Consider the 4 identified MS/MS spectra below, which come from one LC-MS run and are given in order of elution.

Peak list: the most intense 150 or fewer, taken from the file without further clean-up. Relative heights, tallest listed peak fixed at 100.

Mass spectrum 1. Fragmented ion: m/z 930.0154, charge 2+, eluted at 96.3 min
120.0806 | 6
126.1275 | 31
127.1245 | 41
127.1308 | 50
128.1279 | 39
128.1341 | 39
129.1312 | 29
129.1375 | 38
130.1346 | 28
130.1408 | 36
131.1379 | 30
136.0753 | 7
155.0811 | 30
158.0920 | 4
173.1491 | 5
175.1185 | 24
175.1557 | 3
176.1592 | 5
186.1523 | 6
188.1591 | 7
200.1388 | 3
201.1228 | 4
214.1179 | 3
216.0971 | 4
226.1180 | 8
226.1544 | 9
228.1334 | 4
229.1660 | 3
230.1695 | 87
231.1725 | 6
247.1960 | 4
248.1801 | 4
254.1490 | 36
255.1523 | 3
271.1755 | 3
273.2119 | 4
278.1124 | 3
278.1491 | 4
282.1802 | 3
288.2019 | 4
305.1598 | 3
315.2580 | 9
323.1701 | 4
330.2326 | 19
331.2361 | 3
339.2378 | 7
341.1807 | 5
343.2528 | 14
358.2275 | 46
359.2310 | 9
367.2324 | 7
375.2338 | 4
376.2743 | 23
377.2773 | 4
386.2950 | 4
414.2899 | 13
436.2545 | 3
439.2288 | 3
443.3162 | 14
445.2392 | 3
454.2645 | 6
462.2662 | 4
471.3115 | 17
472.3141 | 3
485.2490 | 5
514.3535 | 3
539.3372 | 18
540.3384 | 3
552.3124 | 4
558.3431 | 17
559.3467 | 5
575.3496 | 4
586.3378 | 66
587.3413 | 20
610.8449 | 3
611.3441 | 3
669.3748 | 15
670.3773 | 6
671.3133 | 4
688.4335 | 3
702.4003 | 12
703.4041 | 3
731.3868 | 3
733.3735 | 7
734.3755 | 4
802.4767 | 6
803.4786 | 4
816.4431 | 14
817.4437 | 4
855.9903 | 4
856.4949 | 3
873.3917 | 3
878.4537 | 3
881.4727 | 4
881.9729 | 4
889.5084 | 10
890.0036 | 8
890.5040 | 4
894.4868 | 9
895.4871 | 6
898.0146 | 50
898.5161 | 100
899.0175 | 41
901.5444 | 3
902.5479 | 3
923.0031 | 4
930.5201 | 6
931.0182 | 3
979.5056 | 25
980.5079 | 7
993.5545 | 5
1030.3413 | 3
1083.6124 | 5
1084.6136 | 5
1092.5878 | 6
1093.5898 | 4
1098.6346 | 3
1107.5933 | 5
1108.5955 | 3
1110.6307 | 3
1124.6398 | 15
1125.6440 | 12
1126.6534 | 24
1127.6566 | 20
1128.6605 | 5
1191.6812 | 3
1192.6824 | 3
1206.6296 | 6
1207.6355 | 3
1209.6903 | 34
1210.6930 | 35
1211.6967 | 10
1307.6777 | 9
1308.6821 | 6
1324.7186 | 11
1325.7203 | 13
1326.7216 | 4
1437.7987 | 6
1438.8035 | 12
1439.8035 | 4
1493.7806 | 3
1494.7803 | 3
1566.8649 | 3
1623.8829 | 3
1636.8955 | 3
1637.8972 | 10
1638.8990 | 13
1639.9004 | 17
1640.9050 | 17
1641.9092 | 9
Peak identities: y1 = 175.1185 | y2 = 288.2019 | y3 = 375.2338 | y4 = 462.2662 | y5 = 575.3496 | y6 = 688.4335 | y7 = 802.4767 | y8 = 901.5444 | y10 = 1126.6534 | b1 = 358.2275 | b2 = 471.3115 | b3 = 586.3378 | b4 = 733.3735 | y1-NH3 = 158.0920 | y2-NH3 = 271.1755 | y4-NH3 = 445.2392 | y11-CH4SO = 1209.6903 | y12-CH4SO = 1324.7186 | y13-CH4SO = 1437.7987 | b4-CH4SO = 669.3748 | b6-CH4SO = 894.4868 | b7-CH4SO = 993.5545 | b8-CH4SO = 1107.5933 | a1 = 330.2326 | a2 = 443.3162 | a3 = 558.3431 | precursor-CH4SO++ = 898.0146 | PQVN internal = 439.2288 | PQVNI internal = 552.3124 | whole tag = 230.1695 | reporter ion = 126.1275 | reporter ion = 127.1245 | reporter ion = 127.1308 | reporter ion = 128.1279 | reporter ion = 128.1341 | reporter ion = 129.1312 | reporter ion = 129.1375 | reporter ion = 130.1346 | reporter ion = 130.1408 | reporter ion = 131.1379 | whole tag 13C = 231.1725 | a1 13C = 331.2361 | b1 13C = 359.2310 | b2 13C = 472.3141 | a3 13C = 559.3467 | b3 13C = 587.3413 | b4-CH4SO 13C = 670.3773 | b4 13C = 734.3755 | y7 13C = 803.4786 | b6-CH4SO 13C = 895.4871 | precursor-CH4SO++ 13C = 898.5161 | precursor-CH4SO++ 13C2 = 899.0175 | y8 13C = 902.5479 | b8-CH4SO 13C = 1108.5955 | y10 13C = 1127.6566 | y10 13C2 = 1128.6605 | y11-CH4SO 13C = 1210.6930 | y11-CH4SO 13C2 = 1211.6967 | y12-CH4SO 13C = 1325.7203 | y12-CH4SO 13C2 = 1326.7216
Putative peptide: (tmt)-QIDM(ox)PQVNILSSLR (prob. 0.99)
Error: -1.2 ppm
Source protein: GH21490p (Dmel\CG6484, Q7K3P6)
Protein positions: 229-242
Observed mass: 1858.016 Da

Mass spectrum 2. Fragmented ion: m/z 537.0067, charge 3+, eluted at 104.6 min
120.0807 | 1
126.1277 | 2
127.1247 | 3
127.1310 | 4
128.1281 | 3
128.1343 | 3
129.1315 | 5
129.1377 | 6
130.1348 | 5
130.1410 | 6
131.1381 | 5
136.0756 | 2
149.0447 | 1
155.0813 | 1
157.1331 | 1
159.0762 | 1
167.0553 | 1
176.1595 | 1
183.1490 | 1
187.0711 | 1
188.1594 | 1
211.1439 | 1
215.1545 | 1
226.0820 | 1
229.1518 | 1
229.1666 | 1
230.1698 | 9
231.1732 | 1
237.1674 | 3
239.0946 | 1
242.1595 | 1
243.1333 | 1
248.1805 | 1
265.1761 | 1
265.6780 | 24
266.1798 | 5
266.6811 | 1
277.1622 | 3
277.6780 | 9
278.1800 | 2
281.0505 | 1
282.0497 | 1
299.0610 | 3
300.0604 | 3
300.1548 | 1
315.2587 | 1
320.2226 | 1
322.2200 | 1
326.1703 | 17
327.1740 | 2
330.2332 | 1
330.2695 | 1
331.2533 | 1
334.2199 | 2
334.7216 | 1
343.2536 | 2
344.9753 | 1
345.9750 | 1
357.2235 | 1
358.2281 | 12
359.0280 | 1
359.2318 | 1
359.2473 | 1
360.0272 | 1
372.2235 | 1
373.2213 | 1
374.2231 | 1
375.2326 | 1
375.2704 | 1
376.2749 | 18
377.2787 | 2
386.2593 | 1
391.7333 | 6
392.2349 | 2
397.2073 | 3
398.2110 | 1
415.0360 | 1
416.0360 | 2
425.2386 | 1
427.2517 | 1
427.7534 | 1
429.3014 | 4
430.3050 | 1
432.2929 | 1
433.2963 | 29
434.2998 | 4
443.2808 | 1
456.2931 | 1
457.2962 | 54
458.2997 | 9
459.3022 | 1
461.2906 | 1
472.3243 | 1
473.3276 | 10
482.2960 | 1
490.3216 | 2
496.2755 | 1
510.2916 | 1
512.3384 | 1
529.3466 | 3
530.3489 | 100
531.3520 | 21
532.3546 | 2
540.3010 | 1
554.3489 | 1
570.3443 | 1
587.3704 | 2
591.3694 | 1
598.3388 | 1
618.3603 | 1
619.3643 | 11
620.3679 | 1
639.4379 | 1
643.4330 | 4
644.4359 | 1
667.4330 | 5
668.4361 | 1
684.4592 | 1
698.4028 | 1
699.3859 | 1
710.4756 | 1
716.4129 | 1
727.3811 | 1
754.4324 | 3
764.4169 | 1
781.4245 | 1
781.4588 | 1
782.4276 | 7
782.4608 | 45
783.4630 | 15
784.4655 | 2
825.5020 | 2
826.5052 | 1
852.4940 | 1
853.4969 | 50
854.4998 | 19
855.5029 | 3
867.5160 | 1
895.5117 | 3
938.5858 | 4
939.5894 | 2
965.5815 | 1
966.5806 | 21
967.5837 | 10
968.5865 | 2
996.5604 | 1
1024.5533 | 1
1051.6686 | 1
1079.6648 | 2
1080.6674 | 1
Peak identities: y1 = 376.2749 | y2 = 433.2963 | y3 = 530.3489 | y3++ = 265.6780 | y4 = 643.4330 | y4++ = 322.2200 | b1 = 358.2281 | b2 = 457.2962 | b3 = 554.3489 | b4 = 667.4330 | b5 = 782.4608 | b6 = 853.4969 | b7 = 966.5806 | b8 = 1079.6648 | y1-NH3 = 359.2473 | y3-H2O = 512.3384 | a1 = 330.2332 | a2 = 429.3014 | a4 = 639.4379 | a6 = 825.5020 | a7 = 938.5858 | a8 = 1051.6686 | PG internal = 155.0813 | DA-CO internal = 159.0762 | PI-CO internal = 183.1490 | DA internal = 187.0711 | PI internal = 211.1439 | IDA internal = 300.1548 | PID internal = 326.1703 | PIDA internal = 397.2073 | VPID internal = 425.2386 | PIDAL internal = 510.2916 | whole tag = 230.1698 | reporter ion = 126.1277 | reporter ion = 127.1247 | reporter ion = 127.1310 | reporter ion = 128.1281 | reporter ion = 128.1343 | reporter ion = 129.1315 | reporter ion = 129.1377 | reporter ion = 130.1348 | reporter ion = 130.1410 | reporter ion = 131.1381 | whole tag 13C = 231.1732 | y3++ 13C = 266.1798 | y3++ 13C2 = 266.6811 | PID internal 13C = 327.1740 | b1 13C = 359.2318 | y1 13C = 377.2787 | PIDA internal 13C = 398.2110 | a2 13C = 430.3050 | y2 13C = 434.2998 | b2 13C = 458.2997 | b2 13C2 = 459.3022 | y3 13C = 531.3520 | y3 13C2 = 532.3546 | y4 13C = 644.4359 | b4 13C = 668.4361 | b5 13C = 783.4630 | b5 13C2 = 784.4655 | a6 13C = 826.5052 | b6 13C = 854.4998 | b6 13C2 = 855.5029 | a7 13C = 939.5894 | b7 13C = 967.5837 | b7 13C2 = 968.5865 | b8 13C = 1080.6674
Putative peptide: (tmt)-QVPIDALIPGK(tmt) (prob. 0.99)
Error: -2.1 ppm
Observed mass: 1607.998 Da

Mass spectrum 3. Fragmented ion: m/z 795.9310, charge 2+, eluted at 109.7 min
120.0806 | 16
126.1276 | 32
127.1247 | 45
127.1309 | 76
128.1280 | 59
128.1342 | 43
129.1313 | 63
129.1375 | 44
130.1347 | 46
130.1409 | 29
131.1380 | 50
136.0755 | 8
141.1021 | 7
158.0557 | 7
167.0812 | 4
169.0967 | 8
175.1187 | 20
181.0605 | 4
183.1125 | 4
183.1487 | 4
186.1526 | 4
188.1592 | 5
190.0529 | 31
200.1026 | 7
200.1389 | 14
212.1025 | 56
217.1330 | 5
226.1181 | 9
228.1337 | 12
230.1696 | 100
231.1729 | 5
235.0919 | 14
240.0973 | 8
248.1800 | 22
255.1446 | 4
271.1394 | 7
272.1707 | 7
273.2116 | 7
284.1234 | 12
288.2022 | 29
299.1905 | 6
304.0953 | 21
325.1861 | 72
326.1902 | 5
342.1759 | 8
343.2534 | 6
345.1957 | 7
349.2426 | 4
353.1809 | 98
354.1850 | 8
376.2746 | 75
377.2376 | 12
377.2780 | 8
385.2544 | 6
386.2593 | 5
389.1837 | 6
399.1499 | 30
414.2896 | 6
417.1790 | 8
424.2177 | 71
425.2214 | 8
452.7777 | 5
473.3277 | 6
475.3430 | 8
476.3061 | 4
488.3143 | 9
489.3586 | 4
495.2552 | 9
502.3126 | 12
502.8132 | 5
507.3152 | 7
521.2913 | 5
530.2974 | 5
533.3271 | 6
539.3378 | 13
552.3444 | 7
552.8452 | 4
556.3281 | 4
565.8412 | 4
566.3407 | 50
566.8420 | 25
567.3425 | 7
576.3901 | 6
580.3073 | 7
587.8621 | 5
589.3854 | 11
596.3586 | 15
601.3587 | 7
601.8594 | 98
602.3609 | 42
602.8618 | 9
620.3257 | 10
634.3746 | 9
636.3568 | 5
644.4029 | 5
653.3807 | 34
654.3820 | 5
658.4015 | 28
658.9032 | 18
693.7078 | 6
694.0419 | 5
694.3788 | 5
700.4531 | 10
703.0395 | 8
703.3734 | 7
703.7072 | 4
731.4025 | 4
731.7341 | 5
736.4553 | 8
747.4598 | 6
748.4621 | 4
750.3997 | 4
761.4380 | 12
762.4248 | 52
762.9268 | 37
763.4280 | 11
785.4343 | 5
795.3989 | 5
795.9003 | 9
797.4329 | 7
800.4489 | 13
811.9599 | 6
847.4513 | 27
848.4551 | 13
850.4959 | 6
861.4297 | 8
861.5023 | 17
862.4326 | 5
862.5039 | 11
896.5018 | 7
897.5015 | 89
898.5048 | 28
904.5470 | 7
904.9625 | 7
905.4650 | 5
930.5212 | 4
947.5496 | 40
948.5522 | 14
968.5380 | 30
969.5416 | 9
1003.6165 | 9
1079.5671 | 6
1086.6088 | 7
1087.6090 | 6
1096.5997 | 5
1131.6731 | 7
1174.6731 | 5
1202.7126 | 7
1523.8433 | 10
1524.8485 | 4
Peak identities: y1 = 376.2746 | y2 = 475.3430 | y3 = 589.3854 | y4 = 736.4553 | y5 = 850.4959 | y6 = 947.5496 | y8 = 1174.6731 | b1 = 190.0529 | b2 = 304.0953 | b3 = 417.1790 | y6-NH3 = 930.5212 | b2-CH4SO = 240.0973 | b3-CH4SO = 353.1809 | b5-CH4SO = 580.3073 | a3 = 389.1837 | imm F = 120.0806 | whole tag = 230.1696 | reporter ion = 126.1276 | reporter ion = 127.1247 | reporter ion = 127.1309 | reporter ion = 128.1280 | reporter ion = 128.1342 | reporter ion = 129.1313 | reporter ion = 129.1375 | reporter ion = 130.1347 | reporter ion = 130.1409 | reporter ion = 131.1380 | whole tag 13C = 231.1729 | b3-CH4SO 13C = 354.1850 | y1 13C = 377.2780 | y6 13C = 948.5522
Putative peptide: (ac)-M(ox)NINLPNFNVK(tmt) (prob. 0.90)
Error: +2.3 ppm
Observed mass: 1589.847 Da

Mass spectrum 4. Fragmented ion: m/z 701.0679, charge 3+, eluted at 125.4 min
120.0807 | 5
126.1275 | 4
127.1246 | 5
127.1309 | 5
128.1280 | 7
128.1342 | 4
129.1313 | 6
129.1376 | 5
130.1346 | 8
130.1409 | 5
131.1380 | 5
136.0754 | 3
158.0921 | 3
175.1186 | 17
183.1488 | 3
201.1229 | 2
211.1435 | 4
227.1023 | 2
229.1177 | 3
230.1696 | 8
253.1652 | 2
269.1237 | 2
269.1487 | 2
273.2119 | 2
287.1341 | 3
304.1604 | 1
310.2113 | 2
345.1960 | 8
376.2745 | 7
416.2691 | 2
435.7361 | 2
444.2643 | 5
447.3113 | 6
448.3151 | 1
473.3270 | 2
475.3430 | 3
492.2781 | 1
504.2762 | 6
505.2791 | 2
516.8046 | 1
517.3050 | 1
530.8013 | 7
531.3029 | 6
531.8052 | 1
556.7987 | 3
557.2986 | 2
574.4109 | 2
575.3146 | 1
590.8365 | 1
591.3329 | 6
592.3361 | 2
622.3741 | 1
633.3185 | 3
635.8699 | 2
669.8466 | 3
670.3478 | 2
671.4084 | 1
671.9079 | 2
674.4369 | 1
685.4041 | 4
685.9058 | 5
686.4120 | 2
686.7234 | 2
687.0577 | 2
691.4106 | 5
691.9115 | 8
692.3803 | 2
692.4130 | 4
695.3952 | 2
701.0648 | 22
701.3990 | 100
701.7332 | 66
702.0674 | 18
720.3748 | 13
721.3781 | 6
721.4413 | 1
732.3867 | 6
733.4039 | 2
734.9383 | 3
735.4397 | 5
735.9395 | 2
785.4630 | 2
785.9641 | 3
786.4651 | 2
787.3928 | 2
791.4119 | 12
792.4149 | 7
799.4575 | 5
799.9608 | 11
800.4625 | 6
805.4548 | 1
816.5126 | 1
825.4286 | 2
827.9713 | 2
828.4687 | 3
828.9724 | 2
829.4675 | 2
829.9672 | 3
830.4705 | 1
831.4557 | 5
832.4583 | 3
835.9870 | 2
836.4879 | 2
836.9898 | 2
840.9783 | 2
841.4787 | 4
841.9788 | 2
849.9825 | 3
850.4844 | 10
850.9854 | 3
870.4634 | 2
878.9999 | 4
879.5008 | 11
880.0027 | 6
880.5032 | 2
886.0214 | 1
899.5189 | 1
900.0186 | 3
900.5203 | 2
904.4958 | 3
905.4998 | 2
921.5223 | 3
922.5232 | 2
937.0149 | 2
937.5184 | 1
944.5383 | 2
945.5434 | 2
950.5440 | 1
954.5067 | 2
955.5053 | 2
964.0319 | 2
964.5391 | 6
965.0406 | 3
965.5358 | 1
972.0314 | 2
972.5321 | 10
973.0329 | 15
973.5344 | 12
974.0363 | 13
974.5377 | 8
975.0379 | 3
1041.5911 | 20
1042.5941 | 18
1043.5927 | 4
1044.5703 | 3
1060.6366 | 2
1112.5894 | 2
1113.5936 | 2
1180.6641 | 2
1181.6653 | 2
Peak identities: y1 = 175.1186 | y2 = 304.1604 | y4 = 504.2762 | y5 = 633.3185 | y6 = 732.3867 | y7 = 831.4557 | y8 = 944.5383 | y9 = 1041.5911 | y12++ = 691.4106 | y15++ = 878.9999 | b1 = 345.1960 | b2 = 444.2643 | b3 = 591.3329 | b4 = 720.3748 | b5 = 791.4119 | b6 = 904.4958 | b7++ = 530.8013 | b9++ = 635.8699 | b10++ = 685.4041 | b11++ = 734.9383 | b12++ = 799.4575 | b13++ = 849.9825 | b14++ = 899.5189 | b15++ = 964.0319 | y1-NH3 = 158.0921 | y2-NH3 = 287.1341 | y10-NH3 = 1180.6641 | y10-NH3++ = 590.8365 | b13-H2O++ = 840.9783 | a2 = 416.2691 | a4 = 692.3803 | precursor-NH3+++ = 695.3952 | precursor+++ = 701.0648 | PL-CO internal = 183.1488 | TV internal = 201.1229 | PL internal = 211.1435 | VE internal = 229.1177 | PLV internal = 310.2113 | imm F = 120.0807 | whole tag = 230.1696 | reporter ion = 126.1275 | reporter ion = 127.1246 | reporter ion = 127.1309 | reporter ion = 128.1280 | reporter ion = 128.1342 | reporter ion = 129.1313 | reporter ion = 129.1376 | reporter ion = 130.1346 | reporter ion = 130.1409 | reporter ion = 131.1380 | y4 13C = 505.2791 | b7++ 13C = 531.3029 | b7++ 13C2 = 531.8052 | b3 13C = 592.3361 | b10++ 13C = 685.9058 | b10++ 13C2 = 686.4120 | y12++ 13C = 691.9115 | y12++ 13C2 = 692.4130 | b4 13C = 721.3781 | b5 13C = 792.4149 | y7 13C = 832.4583 | b6 13C = 905.4998 | y8 13C = 945.5434 | y9 13C = 1042.5941 | y9 13C2 = 1043.5927 | y10-NH3 13C = 1181.6653
Putative peptide: (tmt)-DVFEALRPLVVETVER (prob. 0.99)
Error: +1.7 ppm
Source protein: IP09938p (Jhbp11, Q9VB77)
Protein positions: 219-234
Observed mass: 2100.182 Da

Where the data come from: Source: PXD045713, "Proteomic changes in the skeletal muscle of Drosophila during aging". Organism: Drosophila melanogaster. Conditions of this sample: run type: fraction series; strain: w1118; material: thorax (skeletal muscle), male; mixed conditions: age 1 week and 8 weeks; fraction: 2. The sample was digested using trypsin. These are HCD spectra acquired on Orbitrap Fusion.